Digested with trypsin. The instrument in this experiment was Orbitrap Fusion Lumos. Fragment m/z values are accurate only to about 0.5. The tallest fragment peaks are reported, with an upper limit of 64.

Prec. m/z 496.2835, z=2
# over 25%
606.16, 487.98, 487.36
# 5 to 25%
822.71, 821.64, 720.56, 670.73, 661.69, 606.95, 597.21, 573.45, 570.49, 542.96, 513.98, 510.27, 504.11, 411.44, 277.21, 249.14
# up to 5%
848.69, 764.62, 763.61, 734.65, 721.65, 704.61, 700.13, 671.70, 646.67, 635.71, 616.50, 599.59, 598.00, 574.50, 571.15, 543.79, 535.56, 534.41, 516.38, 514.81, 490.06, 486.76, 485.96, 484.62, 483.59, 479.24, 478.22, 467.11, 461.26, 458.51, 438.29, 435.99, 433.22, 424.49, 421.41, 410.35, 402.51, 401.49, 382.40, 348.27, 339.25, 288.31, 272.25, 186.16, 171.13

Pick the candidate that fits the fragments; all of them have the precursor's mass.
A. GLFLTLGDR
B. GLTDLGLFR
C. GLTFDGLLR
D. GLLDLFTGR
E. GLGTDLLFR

The answer is GLTFDGLLR, option C. b and y ions matched: 3 for A, 6 for B, 11 for C, 3 for D and 6 for E.

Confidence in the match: probable
Peaks accounted for: 288.31 -> y2, 458.51 -> y4, 720.56 -> y6, 821.64 -> y7, 411.44 -> y7++, 272.25 -> b3, 534.41 -> b5, 704.61 -> b7, 516.38 -> b5-H2O, 487.36 -> p-H2O++, 721.65 -> y6 iso1, 822.71 -> y7 iso1